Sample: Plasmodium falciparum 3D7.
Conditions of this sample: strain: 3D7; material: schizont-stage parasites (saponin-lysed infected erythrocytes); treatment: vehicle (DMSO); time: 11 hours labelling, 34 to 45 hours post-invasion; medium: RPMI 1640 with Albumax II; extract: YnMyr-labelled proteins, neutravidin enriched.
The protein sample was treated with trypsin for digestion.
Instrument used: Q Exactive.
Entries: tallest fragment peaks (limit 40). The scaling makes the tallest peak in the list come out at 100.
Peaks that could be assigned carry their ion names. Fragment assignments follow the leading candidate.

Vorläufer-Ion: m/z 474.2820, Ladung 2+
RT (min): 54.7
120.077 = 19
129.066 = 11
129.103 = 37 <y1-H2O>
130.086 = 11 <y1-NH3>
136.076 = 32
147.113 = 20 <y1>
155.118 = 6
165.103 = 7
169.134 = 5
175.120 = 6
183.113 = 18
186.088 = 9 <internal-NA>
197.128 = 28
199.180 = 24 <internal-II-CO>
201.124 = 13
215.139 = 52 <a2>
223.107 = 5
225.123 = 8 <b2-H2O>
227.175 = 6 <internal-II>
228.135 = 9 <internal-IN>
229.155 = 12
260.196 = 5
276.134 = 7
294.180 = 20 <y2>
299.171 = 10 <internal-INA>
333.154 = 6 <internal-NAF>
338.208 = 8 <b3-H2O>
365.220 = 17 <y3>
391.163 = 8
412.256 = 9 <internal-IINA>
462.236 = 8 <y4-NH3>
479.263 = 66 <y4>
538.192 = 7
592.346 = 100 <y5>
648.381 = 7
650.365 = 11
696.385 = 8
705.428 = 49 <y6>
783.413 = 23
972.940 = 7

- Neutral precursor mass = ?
  A neutral mass of 946.549 Da follows from (m/z − 1.00728) × 2.

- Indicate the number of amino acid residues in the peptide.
  Residues: 8.

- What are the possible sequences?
  EIIINAFK (confidence 0.99)

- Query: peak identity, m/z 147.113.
  That peak, m/z 147.113, is y1: the last residue (K), charge 1+.

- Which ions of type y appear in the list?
  y1, y2, y3, y4, y5 and y6.

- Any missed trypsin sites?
  Zero.